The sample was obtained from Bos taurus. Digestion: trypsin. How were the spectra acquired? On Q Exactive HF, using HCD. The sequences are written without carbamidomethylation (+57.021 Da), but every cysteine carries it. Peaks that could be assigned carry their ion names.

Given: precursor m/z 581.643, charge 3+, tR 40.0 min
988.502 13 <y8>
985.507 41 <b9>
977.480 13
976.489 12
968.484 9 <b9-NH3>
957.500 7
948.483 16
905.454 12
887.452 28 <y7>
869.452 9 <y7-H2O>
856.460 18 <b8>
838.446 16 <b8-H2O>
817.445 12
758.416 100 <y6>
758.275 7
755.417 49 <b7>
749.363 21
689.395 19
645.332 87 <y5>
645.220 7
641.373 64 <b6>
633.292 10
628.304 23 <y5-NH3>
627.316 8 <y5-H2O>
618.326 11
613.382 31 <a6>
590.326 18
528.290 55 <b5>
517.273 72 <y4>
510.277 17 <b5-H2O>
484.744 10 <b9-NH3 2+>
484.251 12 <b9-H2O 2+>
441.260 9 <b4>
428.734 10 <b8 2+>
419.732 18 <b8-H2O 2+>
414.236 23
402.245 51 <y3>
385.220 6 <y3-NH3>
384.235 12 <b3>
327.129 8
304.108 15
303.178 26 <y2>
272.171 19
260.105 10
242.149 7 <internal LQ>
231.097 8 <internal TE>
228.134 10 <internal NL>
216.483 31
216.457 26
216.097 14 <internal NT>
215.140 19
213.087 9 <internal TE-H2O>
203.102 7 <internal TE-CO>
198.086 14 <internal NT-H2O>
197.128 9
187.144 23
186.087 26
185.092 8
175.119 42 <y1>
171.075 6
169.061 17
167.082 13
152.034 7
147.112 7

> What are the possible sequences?
RNLGSINTELQDVQR
Match probability: 99%

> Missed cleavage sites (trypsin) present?
Missed after R1; count 1.

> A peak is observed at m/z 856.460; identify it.
The ion b8 gives the peak at m/z 856.460; it corresponds to the first 8 residues (RNLGSINT), charge 1+.

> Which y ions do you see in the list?
y1, y2, y3, y4, y5, y6, y7 and y8.